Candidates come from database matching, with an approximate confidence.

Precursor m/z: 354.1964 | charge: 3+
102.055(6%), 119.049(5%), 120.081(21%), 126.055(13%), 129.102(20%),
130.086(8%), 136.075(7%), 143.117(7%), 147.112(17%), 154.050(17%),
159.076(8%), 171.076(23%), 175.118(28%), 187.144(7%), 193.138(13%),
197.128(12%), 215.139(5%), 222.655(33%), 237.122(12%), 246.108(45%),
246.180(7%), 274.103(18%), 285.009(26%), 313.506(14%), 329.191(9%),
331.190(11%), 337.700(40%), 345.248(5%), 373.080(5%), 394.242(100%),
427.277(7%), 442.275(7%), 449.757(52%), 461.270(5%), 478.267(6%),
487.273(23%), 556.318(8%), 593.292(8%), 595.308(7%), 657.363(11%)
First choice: SE(+57.02)ITELRR - moderate; else (+57.02)-SEITELRR - very weak
Protein's organism: Homo sapiens
Ion assignments for the leading candidate:
- 175.118: y1
- 222.655: y3^2
- 337.700: y5^2
- 394.242: y6^2
- 487.273: y7^2
- 274.103: b2
- 427.277: y3-NH3
- 556.318: y4-NH3
- 657.363: y5-NH3
- 478.267: y7-H2O^2
- 246.108: a2
- 187.144: internal IT-CO
- 197.128: internal IT-H2O
- 215.139: internal IT
- 102.055: Imm-E

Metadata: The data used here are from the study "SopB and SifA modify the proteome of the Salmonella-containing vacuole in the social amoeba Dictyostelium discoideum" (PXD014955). Species listed for the study: Dictyostelium discoideum and Salmonella enterica subsp. enterica serovar Typhimurium str. 14028S. Experimental condition: fraction: gel slice 3. For digestion, trypsin was used. These are HCD spectra acquired on Q Exactive.